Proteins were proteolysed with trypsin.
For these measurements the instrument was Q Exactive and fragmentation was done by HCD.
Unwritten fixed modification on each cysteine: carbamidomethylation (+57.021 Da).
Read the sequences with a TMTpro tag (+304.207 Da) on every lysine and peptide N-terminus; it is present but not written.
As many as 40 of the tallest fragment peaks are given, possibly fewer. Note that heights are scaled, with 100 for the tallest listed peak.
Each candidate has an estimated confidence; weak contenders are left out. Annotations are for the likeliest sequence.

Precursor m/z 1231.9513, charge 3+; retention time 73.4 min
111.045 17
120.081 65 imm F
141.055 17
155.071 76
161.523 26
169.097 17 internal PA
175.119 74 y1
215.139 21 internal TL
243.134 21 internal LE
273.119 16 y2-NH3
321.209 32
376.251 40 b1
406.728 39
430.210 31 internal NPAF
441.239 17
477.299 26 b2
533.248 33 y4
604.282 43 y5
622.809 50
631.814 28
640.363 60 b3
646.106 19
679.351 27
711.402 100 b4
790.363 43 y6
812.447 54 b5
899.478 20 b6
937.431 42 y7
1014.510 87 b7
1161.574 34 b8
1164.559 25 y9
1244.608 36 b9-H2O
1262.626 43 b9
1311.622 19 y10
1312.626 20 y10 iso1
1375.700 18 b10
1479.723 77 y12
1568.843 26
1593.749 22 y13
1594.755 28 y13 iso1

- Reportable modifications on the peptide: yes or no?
  No modification to report.

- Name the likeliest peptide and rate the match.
  ATYATSDFTLLELNNAANPAFNLFWAGWDR
Estimated confidence: 99%

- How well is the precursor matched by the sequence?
  The m/z calculates to 1231.9481, so the error is +2.6 ppm.

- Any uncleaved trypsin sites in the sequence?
  None were missed.

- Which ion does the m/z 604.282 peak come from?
  The ion observed at m/z 604.282 is y5. It represents the last 5 residues (AGWDR), charge 1+.